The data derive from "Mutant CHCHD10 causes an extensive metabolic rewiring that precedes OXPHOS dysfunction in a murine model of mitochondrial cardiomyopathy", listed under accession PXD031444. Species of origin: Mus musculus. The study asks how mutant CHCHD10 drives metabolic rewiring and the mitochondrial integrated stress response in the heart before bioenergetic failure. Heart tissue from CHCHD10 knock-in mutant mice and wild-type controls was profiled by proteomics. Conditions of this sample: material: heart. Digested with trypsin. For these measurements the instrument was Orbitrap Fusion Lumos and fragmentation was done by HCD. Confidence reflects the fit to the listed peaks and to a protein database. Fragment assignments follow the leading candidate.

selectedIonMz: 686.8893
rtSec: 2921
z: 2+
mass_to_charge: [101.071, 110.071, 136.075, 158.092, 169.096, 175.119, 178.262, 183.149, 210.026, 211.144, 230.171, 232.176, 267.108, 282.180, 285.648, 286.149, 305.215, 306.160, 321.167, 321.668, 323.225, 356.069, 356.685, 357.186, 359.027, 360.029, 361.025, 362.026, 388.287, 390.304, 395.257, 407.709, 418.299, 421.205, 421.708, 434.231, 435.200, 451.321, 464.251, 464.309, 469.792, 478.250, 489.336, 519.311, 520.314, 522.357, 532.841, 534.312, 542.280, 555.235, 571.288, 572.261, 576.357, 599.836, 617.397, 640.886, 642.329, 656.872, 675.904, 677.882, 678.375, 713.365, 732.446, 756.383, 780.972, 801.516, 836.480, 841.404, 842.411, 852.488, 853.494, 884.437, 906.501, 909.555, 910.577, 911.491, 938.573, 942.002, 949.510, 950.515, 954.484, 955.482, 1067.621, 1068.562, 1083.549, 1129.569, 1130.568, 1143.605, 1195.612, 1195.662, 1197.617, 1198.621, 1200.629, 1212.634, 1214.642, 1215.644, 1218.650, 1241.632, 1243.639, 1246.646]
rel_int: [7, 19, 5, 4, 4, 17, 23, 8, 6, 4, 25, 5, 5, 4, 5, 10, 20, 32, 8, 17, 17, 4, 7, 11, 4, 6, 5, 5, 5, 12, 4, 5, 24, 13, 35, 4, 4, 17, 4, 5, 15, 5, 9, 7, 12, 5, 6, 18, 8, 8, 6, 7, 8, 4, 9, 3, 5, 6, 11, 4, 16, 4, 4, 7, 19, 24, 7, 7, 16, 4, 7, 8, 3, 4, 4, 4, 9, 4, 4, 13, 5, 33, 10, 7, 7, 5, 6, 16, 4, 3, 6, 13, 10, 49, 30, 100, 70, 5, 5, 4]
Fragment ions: y1 = 175.12, y2 = 306.16, y3 = 435.20, y4 = 572.26, y6 = 756.38, y7 = 884.44, y8 = 955.48, b1 = 418.30, b2 = 489.34, b3 = 617.40, b5 = 801.52, b6 = 938.57, b6++ = 469.79, b7 = 1067.62, b7++ = 534.31, b8++ = 599.84, y1-NH3 = 158.09, y4-NH3 = 555.24, a1 = 390.30, a6 = 910.58, parent-H2O++ = 677.88, parent-NH3++ = 678.38, imm. Q = 101.07, imm. H = 110.07, whole tag = 305.22
Possible peptides:
  (tmtpro)-LAQALHEMR - 99%
Backbone bonds with an ion: 7 of 8
Source protein: Lamin-B1 (Lmnb1, P14733)
Observed mass: 1371.764 Da
Residues whose order the peaks leave open: A4-L5